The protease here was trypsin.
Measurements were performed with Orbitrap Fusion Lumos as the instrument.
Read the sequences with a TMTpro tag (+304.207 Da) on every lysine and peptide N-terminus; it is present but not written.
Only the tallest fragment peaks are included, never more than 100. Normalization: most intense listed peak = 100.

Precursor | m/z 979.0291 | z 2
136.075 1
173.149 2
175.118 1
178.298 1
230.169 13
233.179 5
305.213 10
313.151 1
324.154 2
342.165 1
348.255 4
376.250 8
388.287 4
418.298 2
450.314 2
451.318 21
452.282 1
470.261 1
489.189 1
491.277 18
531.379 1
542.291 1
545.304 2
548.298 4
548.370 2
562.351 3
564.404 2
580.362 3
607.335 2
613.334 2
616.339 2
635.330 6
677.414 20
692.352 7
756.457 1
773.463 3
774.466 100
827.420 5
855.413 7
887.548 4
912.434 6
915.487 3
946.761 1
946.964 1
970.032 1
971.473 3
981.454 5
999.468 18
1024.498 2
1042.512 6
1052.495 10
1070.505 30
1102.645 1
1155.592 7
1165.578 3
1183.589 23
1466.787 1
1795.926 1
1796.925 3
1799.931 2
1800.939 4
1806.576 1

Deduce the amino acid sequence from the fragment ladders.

Neutral mass 1956.044 Da (precursor m/z 979.0291, 2+).

y series, read from the C-terminus, starting from water plus a proton (19.018):
y1 451.318: +432.300 = K(+304.21)
y2 580.362: +129.044 = E
y3 677.414: +97.052 = P
y4 774.466: +97.052 = P
y5 887.548: +113.082 = L/I
y(n) 1102.645: +215.097 = maybe N + T, or Q + S; order not shown
y(n) 1466.787: +364.142 = a stretch of undetermined residues
Interval from the last y ion to the full peptide (MH+): 490.26 = maybe A + D, or E + G, after taking off the terminal +304.21; order not shown

Starting from a proton (1.007), the b series reads from the N-terminus:
b1 376.250: +375.243 = A with the terminal +304.21
b2 491.277: +115.027 = D
b3 548.298: +57.021 = G
b4 635.330: +87.032 = S
b5 692.352: +57.022 = G
b6 855.413: +163.061 = Y
b7 912.434: +57.021 = G
b8 999.468: +87.034 = S
b9 1070.505: +71.037 = A
b10 1183.589: +113.084 = L/I

Match: ADGSGYGSALPPEK, calculated mass 1956.045 Da. The mass differences alone cannot distinguish L from I.

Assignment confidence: 0.99
Peak labels:
774.466: y_4
1070.505: b_9
1183.589: b_10
451.318: y_1
677.414: y_3
491.277: b_2
999.468: b_8
1052.495: b_9-H2O
305.213: whole tag
376.250: b_1
855.413: b_6
692.352: b_5
1155.592: a_10
912.434: b_7
1042.512: a_9
635.330: b_4
827.420: a_6
981.454: b_8-H2O
348.255: a_1
887.548: y_5
548.298: b_3
562.351: y_2-H2O
971.473: a_8
580.362: y_2
1165.578: b_10-H2O
607.335: a_4
324.154: internal-PPE
756.457: y_4-H2O
136.075: Y immonium
1466.787: y_12
1102.645: y_8